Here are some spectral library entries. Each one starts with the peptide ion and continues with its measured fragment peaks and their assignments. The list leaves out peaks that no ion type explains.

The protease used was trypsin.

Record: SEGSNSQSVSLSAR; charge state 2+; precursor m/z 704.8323
  peak 1192.5894 / 449 [y_12]
  peak 1175.5648 / 118 [y_12-17]
  peak 1135.5663 / 172 [y_11]
  peak 1048.5431 / 420 [y_10]
  peak 1031.5148 / 102 [y_10-17]
  peak 934.4958 / 744 [y_9]
  peak 916.4725 / 102 [y_9-18]
  peak 847.4650 / 594 [y_8]
  peak 830.4398 / 129 [y_8-17]
  peak 719.4045 / 999 [y_7]
  peak 533.3055 / 658 [y_5]
  peak 457.1642 / 118 [b_5-18]
  peak 446.2776 / 101 [y_4]
  peak 333.1841 / 257 [y_3]
  peak 274.1061 / 152 [b_3]
  peak 246.1565 / 119 [y_2]
  peak 217.0839 / 419 [b_2]
  peak 189.0868 / 362 [a_2]
  peak 102.0545 / 168 [imm(E)]
  peak 101.0719 / 301 [imm(Q)]
Certainty: 90%

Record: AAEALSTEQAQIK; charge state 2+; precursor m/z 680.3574
  peak 1217.6428 / 66 [y_11]
  peak 1088.5942 / 245 [y_10]
  peak 1017.5568 / 378 [y_9]
  peak 904.4739 / 999 [y_8]
  peak 817.4440 / 317 [y_7]
  peak 716.3936 / 181 [y_6]
  peak 587.3568 / 97 [y_5]
  peak 459.2952 / 110 [y_4]
  peak 456.2438 / 40 [b_5]
  peak 428.2528 / 66 [a_5]
  peak 385.2097 / 45 [internal AEAL]
  peak 343.1601 / 266 [b_4]
  peak 272.1245 / 444 [b_3]
  peak 260.1980 / 55 [y_2]
  peak 189.0891 / 44 [internal ST]
  peak 143.0831 / 447 [b_2]
  peak 115.0867 / 255 [a_2]
  peak 102.0551 / 151 [imm(E)]
Certainty: 99%